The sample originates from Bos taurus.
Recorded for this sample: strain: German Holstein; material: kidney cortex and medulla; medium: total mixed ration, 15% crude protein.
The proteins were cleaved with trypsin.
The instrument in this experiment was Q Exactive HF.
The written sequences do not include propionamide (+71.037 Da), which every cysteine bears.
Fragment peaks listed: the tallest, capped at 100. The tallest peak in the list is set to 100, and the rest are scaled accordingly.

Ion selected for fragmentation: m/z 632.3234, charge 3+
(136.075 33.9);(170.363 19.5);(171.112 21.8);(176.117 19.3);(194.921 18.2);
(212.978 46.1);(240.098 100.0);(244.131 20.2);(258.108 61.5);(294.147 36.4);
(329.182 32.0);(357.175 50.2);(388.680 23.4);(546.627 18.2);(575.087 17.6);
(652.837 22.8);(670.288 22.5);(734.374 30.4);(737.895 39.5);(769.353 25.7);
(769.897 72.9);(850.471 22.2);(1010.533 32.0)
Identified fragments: 294.147 is y_2; 670.288 is y_5; 769.353 is y_6; 1010.533 is y_8; 734.374 is y_13^2+; 769.897 is y_14^2+; 546.627 is y_15^3+; 258.108 is b_3; 357.175 is b_4; 737.895 is y_14-64^2+; 240.098 is b_3-18; 329.182 is a_4; 171.112 is internal VA; 244.131 is internal SGV
First choice: [+42.0106]-ASGVAVSDGVIKVFNDM[+15.9949]K, probability 90%
Modifications: acetylation on the N-terminus and oxidation on M17
Elemental formula: C82H135N21O28S
Error: -1.2 ppm
Bond coverage: 7 of 17
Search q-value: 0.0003
From protein: Cofilin-1 (CFL1, Q5E9F7)
Position in protein: 2-19
Protein's organism: Bos taurus
Residues whose order the peaks leave open: A1-G3, V6-V10, I11-K12, F14-D16, M17-K18